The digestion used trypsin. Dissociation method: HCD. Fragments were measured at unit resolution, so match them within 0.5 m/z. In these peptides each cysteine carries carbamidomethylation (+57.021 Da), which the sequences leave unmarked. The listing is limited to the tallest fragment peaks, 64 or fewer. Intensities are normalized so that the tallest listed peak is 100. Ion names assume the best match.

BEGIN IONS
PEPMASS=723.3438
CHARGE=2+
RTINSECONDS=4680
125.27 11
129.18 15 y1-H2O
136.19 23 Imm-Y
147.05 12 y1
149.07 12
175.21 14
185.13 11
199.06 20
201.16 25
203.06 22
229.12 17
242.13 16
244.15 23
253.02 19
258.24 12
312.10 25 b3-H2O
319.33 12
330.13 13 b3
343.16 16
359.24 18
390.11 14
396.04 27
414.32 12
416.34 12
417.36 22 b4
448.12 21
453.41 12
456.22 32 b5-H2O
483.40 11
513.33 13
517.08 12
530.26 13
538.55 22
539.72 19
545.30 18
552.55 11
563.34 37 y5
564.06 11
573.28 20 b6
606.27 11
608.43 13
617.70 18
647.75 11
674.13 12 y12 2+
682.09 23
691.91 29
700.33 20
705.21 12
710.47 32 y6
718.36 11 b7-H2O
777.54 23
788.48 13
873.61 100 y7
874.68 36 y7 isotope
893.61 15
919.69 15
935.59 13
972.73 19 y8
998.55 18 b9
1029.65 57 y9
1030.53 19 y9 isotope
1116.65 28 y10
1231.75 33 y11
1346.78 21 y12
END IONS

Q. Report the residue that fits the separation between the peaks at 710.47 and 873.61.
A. Peak-to-peak difference 163.14; matches tyrosine (Y), residue mass 163.06.

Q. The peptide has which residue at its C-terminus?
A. Lysine, K.

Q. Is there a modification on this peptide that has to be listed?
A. Modifications to report: none.

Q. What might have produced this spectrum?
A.
1) VDDSGVYFDSLTK 0.99

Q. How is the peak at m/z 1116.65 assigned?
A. The signal at m/z 1116.65 is annotated y10: the last 10 residues (SGVYFDSLTK), charge 1+.